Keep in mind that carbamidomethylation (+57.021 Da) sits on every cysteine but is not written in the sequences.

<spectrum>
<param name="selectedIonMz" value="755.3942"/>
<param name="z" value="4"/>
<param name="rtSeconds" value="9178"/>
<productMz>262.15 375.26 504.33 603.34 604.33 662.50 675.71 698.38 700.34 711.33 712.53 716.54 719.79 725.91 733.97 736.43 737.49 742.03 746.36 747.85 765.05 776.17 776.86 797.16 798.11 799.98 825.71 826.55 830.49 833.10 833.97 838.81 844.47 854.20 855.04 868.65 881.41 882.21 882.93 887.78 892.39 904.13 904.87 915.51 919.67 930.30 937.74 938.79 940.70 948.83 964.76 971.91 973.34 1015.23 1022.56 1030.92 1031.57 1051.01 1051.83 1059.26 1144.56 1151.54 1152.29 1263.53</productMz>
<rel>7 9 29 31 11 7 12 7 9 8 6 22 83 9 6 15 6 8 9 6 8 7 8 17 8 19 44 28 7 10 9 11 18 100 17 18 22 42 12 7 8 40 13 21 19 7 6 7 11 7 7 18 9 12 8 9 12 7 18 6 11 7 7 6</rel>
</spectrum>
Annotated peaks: {"y2": 262.15, "y3": 375.26, "y4": 504.33, "y5": 603.34, "y5 isotope": 604.33, "y6-H2O": 698.38, "y6": 716.54, "y13++": 733.97, "b15++": 776.86, "y7": 844.47, "b20-H2O++": 1022.56, "b20++": 1031.57, "y19++": 1051.01, "b22++": 1152.29}
Suggested sequence: VVHAVEVALATFN[Deamidated]AESN[Deamidated]GSYLQLVEISR
Estimated probability: 55%
Other contenders: VVHAVEVALATFNAESN[Deamidated]GSYLQLVEISR at M+1 (prob. 10%); VVHAVEVALATFN[Deamidated]AESNGSYLQLVEISR at M+1 (prob. 5%)
Either deamidation, or the instrument picked a heavier isotope.
Precursor neutral mass: 3017.548 Da

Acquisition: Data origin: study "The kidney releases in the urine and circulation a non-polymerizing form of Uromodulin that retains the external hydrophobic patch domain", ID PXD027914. Sample origin: Homo sapiens. Sample details: method: Orbitrap Fusion Lumos, trypsin digest, CID. Protein cleavage by trypsin. MS2 fragmentation method: CID. Fragment masses are of low resolution, good to about 0.5 m/z.